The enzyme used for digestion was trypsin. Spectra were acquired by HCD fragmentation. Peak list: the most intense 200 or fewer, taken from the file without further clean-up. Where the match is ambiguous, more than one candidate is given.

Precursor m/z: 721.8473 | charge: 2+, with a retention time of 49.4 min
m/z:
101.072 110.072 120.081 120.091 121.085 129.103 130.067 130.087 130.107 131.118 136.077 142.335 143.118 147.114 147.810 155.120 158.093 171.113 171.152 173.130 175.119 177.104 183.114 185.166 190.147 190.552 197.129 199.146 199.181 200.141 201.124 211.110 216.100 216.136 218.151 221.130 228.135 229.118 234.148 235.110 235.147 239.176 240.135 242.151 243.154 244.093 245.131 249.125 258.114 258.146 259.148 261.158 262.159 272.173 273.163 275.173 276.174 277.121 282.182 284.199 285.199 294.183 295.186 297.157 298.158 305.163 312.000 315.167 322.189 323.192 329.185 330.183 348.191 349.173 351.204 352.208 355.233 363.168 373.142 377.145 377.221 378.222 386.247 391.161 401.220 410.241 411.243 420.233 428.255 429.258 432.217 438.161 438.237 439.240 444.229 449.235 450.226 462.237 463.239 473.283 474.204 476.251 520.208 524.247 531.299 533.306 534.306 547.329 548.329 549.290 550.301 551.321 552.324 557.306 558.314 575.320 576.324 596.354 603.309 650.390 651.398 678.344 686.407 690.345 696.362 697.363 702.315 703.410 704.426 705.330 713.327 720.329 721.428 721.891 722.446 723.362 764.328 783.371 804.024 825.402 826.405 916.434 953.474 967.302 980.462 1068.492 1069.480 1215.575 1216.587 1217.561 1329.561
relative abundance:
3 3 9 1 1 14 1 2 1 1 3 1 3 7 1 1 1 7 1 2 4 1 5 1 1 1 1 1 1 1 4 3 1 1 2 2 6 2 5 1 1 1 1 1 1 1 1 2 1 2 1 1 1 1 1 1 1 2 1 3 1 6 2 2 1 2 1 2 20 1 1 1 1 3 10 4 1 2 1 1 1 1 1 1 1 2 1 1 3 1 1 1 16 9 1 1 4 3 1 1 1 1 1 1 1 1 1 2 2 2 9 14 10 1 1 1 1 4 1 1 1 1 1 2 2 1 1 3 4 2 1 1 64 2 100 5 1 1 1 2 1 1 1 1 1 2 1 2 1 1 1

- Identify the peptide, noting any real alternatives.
  - LNFDQEFVTN(deam)SK: 99%

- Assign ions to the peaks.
  101.072 → Q immonium
120.081 → F immonium
121.085 → F immonium isotope
129.103 → y1-H2O
130.087 → y1-NH3
130.107 → y1-H2O isotope
147.114 → y1
200.141 → a2
211.110 → b2-NH3
216.136 → y2-H2O
228.135 → b2
234.148 → y2
349.173 → y3
432.217 → y4-H2O
450.226 → y4
549.290 → y5
678.344 → y6-H2O
696.362 → y6
697.363 → y6 isotope
713.327 → prec-NH3(2+)
825.402 → y7
826.405 → y7 isotope
953.474 → y8
1068.492 → y9
1215.575 → y10
1216.587 → y10 isotope